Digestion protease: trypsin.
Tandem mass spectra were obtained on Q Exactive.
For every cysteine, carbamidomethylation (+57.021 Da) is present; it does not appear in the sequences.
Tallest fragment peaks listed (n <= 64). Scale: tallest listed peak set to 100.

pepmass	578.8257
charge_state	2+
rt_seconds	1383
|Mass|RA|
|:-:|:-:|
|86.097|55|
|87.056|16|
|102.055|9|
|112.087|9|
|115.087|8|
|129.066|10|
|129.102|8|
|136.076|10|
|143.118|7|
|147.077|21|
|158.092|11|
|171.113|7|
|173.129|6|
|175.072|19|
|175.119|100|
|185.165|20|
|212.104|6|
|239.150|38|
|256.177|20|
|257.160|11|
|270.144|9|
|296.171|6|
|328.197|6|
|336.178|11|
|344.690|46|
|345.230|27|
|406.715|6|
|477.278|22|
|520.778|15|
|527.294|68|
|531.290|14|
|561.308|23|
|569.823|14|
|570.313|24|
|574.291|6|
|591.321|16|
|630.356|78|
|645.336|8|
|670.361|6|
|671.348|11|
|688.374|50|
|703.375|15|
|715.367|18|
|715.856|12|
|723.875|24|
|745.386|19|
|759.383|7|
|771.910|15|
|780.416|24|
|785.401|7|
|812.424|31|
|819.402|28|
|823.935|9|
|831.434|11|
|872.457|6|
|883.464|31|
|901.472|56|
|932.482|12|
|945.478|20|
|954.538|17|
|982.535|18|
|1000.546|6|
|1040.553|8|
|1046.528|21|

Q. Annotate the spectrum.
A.
ion	m/z
imm(E)	102.055
imm(R-NH3)	112.087
int AV-CO	143.118
y(1)-NH3+	158.092
int AV	171.113
y(1)+	175.119
b(2)-NH3+	239.150
b(2)+	256.177
y(2)-NH3+	257.160
b(3)-NH3+	296.171
y(3)-NH3+	328.197
y(3)+	345.230
b(8)++	406.715
y(10)-NH3++	520.778
b(5)+	527.294
y(5)+	531.290
precursor-H2O++	569.823
precursor-NH3++	570.313
y(6)+	630.356
y(7)+	745.386
b(8)+	812.424
b(9)+	883.464
y(9)+	901.472
a(10)+	954.538
b(10)+	982.535
y(10)-NH3+	1040.553

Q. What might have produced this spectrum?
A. VRGVDVGEAVR, very high

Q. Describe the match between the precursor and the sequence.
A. Calculation gives m/z 578.8253, hence an error of +0.7 ppm.

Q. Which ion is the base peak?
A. The ion y(1)+ accounts for m/z 175.119: the last residue (R), charge 1+.

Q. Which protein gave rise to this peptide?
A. Transaldolase (tal, Q0RH18), residues 68 to 78.

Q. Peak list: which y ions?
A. y1, y3, y5, y6, y7 and y9.